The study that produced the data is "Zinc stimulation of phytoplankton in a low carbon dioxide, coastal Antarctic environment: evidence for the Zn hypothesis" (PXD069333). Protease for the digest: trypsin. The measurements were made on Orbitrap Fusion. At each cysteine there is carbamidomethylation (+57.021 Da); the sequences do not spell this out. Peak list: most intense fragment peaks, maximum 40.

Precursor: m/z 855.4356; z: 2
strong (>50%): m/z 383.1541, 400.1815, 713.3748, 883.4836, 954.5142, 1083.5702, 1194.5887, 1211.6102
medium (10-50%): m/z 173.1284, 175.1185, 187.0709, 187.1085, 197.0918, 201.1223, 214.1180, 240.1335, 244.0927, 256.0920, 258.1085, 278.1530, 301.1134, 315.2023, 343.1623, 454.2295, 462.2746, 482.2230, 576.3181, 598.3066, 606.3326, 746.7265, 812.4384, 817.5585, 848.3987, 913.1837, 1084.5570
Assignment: VNEGVQEAAVHNALMK
How sure: 0.99
Formula: C72H120N22O24S; Theoretical neutral mass: 1708.8567 Da; Matched intensity: 75%; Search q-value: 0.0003
Assignments: 187.0709 int EG; 197.0918 b(2)-NH3+; 214.1180 b(2)+; 244.0927 int NE; 258.1085 int QE; 278.1530 y(2)+; 301.1134 int NEG; 343.1623 b(3)+; 383.1541 b(4)-NH3+; 400.1815 b(4)+; 462.2746 y(4)+; 482.2230 b(5)-NH3+; 576.3181 y(5)+; 713.3748 y(6)+; 812.4384 y(7)+; 883.4836 y(8)+; 954.5142 y(9)+; 1083.5702 y(10)+; 1194.5887 y(11)-NH3+; 1211.6102 y(11)+